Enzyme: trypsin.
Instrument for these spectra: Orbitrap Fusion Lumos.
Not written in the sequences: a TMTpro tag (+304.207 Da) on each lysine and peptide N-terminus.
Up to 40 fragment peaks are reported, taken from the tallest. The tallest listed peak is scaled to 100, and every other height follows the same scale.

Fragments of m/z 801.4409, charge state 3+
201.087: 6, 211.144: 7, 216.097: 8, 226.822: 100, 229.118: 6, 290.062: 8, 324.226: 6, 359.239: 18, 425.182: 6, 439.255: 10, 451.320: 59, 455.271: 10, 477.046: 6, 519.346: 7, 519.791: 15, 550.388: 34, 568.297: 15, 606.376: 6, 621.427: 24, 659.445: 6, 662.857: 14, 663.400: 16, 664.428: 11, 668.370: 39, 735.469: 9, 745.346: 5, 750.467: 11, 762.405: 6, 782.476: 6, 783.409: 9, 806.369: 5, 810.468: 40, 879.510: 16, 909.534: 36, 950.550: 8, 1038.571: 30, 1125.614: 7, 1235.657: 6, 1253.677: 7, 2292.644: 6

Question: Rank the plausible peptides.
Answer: TLSGFVESQAQAEEAVK (secure, 99%)

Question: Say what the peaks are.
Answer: 451.320 y1, 810.468 b5, 909.534 b6, 550.388 y2, 1038.571 b7, 621.427 y3, 663.400 b4, 879.510 y5, 750.467 y4, 950.550 y6, 216.097 internal SQ, 1125.614 b8, 519.346 b2, 1253.677 b9, 606.376 b3, 201.087 internal AE, 229.118 internal VE, 782.476 a5, 1235.657 b9-18

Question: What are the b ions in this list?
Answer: b2, b3, b4, b5, b6, b7, b8 and b9.

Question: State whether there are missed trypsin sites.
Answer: None.